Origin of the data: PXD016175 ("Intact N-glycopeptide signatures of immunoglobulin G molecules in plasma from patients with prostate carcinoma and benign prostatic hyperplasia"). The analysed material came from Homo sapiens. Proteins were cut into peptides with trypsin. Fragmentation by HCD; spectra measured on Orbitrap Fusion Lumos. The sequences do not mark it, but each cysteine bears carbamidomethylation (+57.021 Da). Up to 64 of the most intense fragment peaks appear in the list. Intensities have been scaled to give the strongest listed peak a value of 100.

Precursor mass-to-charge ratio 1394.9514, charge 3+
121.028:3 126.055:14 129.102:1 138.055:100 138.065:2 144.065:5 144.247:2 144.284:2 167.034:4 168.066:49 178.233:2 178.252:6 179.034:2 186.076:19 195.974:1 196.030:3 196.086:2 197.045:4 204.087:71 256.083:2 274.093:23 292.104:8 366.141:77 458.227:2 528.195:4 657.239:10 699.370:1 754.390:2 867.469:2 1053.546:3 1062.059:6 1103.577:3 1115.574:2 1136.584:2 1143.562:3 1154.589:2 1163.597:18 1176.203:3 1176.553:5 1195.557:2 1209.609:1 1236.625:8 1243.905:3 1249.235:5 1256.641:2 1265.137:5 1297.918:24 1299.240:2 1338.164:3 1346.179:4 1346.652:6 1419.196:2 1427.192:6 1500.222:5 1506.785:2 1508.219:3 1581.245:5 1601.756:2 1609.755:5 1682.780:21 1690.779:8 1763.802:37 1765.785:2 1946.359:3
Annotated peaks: 754.390 y6, 867.469 y7, 458.227 b4, 699.370 b6, 1143.562 b10, 1256.641 b11, 1506.785 b13, 129.102 y1-H2O, 138.055 HexNAc fragment, 144.065 HexNAc fragment, 168.066 HexNAc-2H2O, 186.076 HexNAc-H2O, 204.087 HexNAc, 274.093 NeuAc-H2O, 292.104 NeuAc, 366.141 HexHexNAc, 528.195 Hex2HexNAc, 657.239 HexHexNAcNeuAc, 1062.059 Y0++, 1163.597 Y1++, 1236.625 Y1+Fuc++, 1265.137 Y2++, 1338.164 Y2+Fuc++, 1346.179 Y3++, 1427.192 Y4++, 1508.219 Y5++
Shortlist:
#1 VDKDLQSLEDILHQVEN[+2059.7349]K: 0.90
Modifications: an N-glycan of composition HexNAc4Hex5Fuc1NeuAc1 on N17
Molecular formula: C170H280N30O90
Monoisotopic mass: 4181.8256 Da
Backbone bonds with an ion: 6 of 17
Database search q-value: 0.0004
Source protein: Fibrinogen gamma chain (FGG, P02679)
Organism: Homo sapiens
Residues whose order the peaks leave open: V1-D4, L5-Q6, S7-D10, Q14-K18